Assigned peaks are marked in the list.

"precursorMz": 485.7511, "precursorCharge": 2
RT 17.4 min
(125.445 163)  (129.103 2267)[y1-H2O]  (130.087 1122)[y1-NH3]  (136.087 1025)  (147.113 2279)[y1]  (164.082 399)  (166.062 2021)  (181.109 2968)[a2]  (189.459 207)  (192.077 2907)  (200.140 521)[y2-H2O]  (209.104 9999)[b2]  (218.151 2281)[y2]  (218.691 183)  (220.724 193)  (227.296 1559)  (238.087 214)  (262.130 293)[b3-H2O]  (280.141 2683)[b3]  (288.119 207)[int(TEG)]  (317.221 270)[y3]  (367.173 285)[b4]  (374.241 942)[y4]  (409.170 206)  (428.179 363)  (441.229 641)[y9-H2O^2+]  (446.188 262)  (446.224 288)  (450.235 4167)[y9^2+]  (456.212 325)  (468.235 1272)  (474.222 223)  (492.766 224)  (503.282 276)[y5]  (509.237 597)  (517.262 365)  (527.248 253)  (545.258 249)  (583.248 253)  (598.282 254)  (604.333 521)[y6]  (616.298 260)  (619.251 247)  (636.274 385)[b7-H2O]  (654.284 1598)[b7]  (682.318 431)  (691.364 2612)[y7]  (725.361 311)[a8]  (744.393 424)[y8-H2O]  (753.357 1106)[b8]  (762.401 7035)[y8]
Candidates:
#1 AHASTEGVAK (prob. 99%)
Modifications: none
Formula: C40H67N13O15
Share of listed intensity explained: 75%
Bond coverage: 9 of 9
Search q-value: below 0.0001

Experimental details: This one is from Arabidopsis thaliana. The sample: strain: Col-0; material: seedlings, 7-day-old; extract: streptavidin pull-down of biotinylated proteins, on-bead trypsin digest. Protein cleavage by trypsin. The instrument in this experiment was Orbitrap Exploris 480; ions were fragmented by HCD.